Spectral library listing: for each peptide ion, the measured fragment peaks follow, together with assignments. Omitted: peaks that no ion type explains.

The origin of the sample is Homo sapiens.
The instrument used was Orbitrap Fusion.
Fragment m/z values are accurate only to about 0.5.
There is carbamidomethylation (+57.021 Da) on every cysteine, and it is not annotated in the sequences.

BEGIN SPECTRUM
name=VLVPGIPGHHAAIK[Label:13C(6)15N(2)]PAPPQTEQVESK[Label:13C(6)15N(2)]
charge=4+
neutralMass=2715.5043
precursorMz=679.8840
# m/z	intensidad [%]	asignación
185.13	73	a2
213.14	100	b2
242.17	22	y2
371.21	7	y3
527.35	11	y9²⁺
575.98	95	y10²⁺
630.39	10	b19³⁺
713.64	37	y20³⁺
770.24	7	y22³⁺
802.56	21	y23³⁺
828.37	8	y7
835.57	7	y24³⁺
855.63	9	y16²⁺
1053.46	25	y9
1054.44	16	y9 isotope
1069.75	35	y20²⁺
1150.49	37	y10
1151.48	26	y10 isotope
1221.59	7	y11
1318.59	24	y12
1319.60	19	y12 isotope
END SPECTRUM
Conf.: high, 99%

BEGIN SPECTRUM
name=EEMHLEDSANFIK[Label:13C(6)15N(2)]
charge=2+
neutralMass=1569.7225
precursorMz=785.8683
# m/z	intensidad [%]	asignación
137.10	100	y1-H2O
155.10	72	y1
241.06	39	b2-H2O
251.12	26	y2-NH3
259.05	39	b2
268.17	44	y2
415.28	33	y3
486.23	29	b8²⁺
509.16	46	b4-H2O
527.17	56	b4
591.45	66	y10²⁺
622.35	25	b5-H2O
640.24	27	b5
769.25	26	b6
777.05	88	precursor-H2O²⁺
802.41	37	y7
884.32	32	b7
931.40	97	y8
932.42	32	y8 isotope
953.33	36	b8-H2O
1044.51	84	y9
1045.47	54	y9 isotope
1156.37	58	b10
1157.35	44	b10 isotope
1181.65	28	y10
END SPECTRUM
Conf.: high, 99%

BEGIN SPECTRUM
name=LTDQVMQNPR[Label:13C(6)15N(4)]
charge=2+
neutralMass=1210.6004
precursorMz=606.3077
# m/z	intensidad [%]	asignación
185.14	28	y1
187.11	35	a2
197.13	14	b2-H2O
215.11	35	b2
264.10	15	y2-H2O
282.15	35	y2
312.11	12	b3-H2O
396.22	21	y3
458.28	9	b4
524.28	38	y4
525.24	11	y4 isotope
597.38	16	precursor-H2O²⁺
655.24	100	y5
656.22	29	y5 isotope
754.37	59	y6
755.37	24	y6 isotope
865.37	20	y7-NH3
882.36	31	y7
883.36	13	y7 isotope
997.39	61	y8
998.43	30	y8 isotope
1098.47	18	y9
END SPECTRUM
Conf.: high, 99%

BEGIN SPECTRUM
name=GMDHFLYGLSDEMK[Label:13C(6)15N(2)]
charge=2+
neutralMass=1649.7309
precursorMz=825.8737
# m/z	intensidad [%]	asignación
137.11	100	y1-H2O
155.10	65	y1
286.12	65	y2
397.14	30	y3-H2O
413.19	69	a4
441.12	61	b4
530.23	31	y4
560.17	48	a5
588.22	60	b5
589.27	28	b5 isotope
617.23	40	y5
674.40	29	y11²⁺ or b12-H2O²⁺
701.29	43	b6
787.31	53	y7
864.26	27	b7
921.36	33	b8
950.39	71	y8
951.37	33	y8 isotope
1006.48	27	a9
1063.49	75	y9
1064.53	36	y9 isotope
1210.49	53	y10
1211.49	29	y10 isotope
END SPECTRUM
Conf.: high, 99%

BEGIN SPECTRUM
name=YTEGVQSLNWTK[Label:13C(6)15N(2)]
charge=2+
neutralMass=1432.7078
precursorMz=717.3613
# m/z	intensidad [%]	asignación
155.09	42	y1
159.04	35	W immonium
237.07	100	a2
247.07	88	b2-H2O
256.12	43	y2
265.02	42	b2
376.02	27	b3-H2O
442.19	48	y3
522.17	18	a5
539.24	17	y4-NH3
556.30	54	y4
557.19	18	y4 isotope
669.35	34	y5
756.36	86	y6
757.43	36	y6 isotope
866.44	19	y7-H2O
867.37	65	y7-NH3
868.41	22	y7-NH3 isotope
884.40	66	y7
885.42	34	y7 isotope
1040.52	59	y9
1041.44	35	y9 isotope
1151.47	18	y10-H2O
1169.50	45	y10
1170.53	31	y10 isotope
END SPECTRUM
Conf.: high, 99%

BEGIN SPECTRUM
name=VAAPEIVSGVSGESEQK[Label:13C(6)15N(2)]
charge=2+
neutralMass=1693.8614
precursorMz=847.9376
# m/z	intensidad [%]	asignación
143.19	10	a2
155.12	5	y1
171.06	35	b2
242.15	9	b3
265.17	6	y2-H2O
266.14	8	y2-NH3
283.17	10	y2
394.22	5	y3-H2O
412.19	8	y3
468.24	7	b5
482.29	12	y4-NH3
499.31	20	y4
553.39	5	a6
581.33	11	b6
582.34	5	b6 isotope
628.35	5	y5
685.32	16	y6
727.58	21	y14²⁺
772.37	36	y7
773.33	12	y7 isotope
871.44	11	y8
928.43	42	y9
929.41	19	y9 isotope
997.43	8	y10-H2O
1015.44	100	y10
1016.43	40	y10 isotope
1096.49	6	y11-H2O
1114.45	66	y11
1115.45	29	y11 isotope
1227.60	32	y12
1228.60	16	y12 isotope
1356.59	12	y13
1357.61	7	y13 isotope
1453.65	18	y14
1454.60	15	y14 isotope
END SPECTRUM
Conf.: high, 99%